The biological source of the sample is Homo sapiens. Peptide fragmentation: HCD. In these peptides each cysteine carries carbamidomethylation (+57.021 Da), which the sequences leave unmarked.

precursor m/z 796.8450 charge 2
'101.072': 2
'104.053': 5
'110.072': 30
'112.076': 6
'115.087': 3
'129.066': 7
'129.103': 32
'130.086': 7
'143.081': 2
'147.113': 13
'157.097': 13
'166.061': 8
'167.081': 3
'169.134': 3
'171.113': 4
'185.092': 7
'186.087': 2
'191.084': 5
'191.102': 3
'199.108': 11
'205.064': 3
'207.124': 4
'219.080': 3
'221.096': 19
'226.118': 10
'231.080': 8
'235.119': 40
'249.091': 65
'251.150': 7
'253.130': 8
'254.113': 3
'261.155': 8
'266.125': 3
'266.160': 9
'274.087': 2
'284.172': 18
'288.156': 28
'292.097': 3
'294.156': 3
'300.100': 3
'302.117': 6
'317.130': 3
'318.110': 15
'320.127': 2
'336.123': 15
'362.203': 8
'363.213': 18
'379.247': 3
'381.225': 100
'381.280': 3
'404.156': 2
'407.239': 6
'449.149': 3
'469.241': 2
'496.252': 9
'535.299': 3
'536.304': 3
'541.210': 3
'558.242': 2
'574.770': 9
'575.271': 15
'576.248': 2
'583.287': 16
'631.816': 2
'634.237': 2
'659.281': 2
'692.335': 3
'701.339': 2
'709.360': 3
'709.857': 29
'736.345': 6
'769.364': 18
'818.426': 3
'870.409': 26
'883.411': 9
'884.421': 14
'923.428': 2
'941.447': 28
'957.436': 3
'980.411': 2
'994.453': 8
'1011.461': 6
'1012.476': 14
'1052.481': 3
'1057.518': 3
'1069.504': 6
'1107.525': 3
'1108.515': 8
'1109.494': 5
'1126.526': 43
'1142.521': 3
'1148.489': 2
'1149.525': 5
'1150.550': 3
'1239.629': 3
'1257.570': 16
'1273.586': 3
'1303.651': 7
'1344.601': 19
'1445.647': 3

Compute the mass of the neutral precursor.
1591.675 Da, obtained as 2 × (m/z − 1.00728).

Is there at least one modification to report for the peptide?
Reportable modification: yes; oxidation on M1.

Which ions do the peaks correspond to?
147.11 (y1), 284.17 (y2), 381.23 (y3), 496.25 (y4), 583.29 (y5), 769.36 (y6), 870.41 (y7), 941.45 (y8), 1069.50 (y9), 1126.53 (y10), 1257.57 (y11), 1344.60 (y12), 1445.65 (y13), 249.09 (b2), 336.12 (b3), 129.10 (y1-H2O), 130.09 (y1-NH3), 266.16 (y2-H2O), 363.21 (y3-H2O), 1052.48 (y9-NH3), 1108.52 (y10-H2O), 1109.49 (y10-NH3), 185.09 (b2-CH4SO), 231.08 (b2-H2O), 318.11 (b3-H2O), 449.15 (b4-H2O), 634.24 (b6-H2O), 659.28 (b7-CH4SO), 221.10 (a2), 186.09 (internal GQ), 191.08 (internal SM-CO), 207.12 (internal PH-CO), 219.08 (internal SM), 235.12 (internal PH), 302.12 (internal TSM-H2O), 317.13 (internal MGQ), 320.13 (internal TSM), 101.07 (Q immonium), 104.05 (M immonium), 110.07 (H immonium)

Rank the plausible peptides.
M(ox)TSMGQATWSDPHK (confidence 0.99)